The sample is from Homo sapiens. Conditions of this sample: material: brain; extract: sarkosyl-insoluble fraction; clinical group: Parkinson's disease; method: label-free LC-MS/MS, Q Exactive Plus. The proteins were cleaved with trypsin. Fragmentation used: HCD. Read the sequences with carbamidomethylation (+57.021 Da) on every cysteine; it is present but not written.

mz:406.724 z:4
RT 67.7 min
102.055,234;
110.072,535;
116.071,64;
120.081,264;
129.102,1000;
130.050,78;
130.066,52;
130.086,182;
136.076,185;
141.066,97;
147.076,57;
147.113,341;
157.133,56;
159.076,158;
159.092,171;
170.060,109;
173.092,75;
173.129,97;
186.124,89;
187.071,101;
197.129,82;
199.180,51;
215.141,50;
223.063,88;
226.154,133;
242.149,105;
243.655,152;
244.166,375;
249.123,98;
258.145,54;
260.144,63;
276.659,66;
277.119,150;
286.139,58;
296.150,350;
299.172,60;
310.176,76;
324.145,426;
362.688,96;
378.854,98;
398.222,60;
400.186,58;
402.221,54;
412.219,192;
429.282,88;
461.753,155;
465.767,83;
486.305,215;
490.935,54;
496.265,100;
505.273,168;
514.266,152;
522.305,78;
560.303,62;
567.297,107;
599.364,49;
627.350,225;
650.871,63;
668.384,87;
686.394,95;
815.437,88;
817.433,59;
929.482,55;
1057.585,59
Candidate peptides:
* HWPFRVVSEGGKPK: high, 99%
Modified residues: none | Calculated monoisotopic mass: 1622.8681 Da | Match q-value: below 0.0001 | Precursor neutral mass: 1622.867 Da
Annotation:
- y1, 147.113
- y2, 244.166
- y4, 429.282
- y5, 486.305
- y5(2+), 243.655
- y12(2+), 650.871
- b2, 324.145
- b5(2+), 362.688
- b6(2+), 412.219
- b7(2+), 461.753
- b8(2+), 505.273
- y1-H2O, 129.102
- y1-NH3, 130.086
- y2-H2O, 226.154
- y6-H2O(2+), 299.172
- b8-H2O(2+), 496.265
- a2, 296.150
- precursor-H2O(4+), 402.221
- internal-EG-CO, 159.076
- internal-GK, 186.124
- internal-EG, 187.071
- internal-PFRVV, 599.364
- internal-PFRVVS, 686.394
- immonium E, 102.055
- immonium H, 110.072
- immonium F, 120.081
- immonium W, 159.092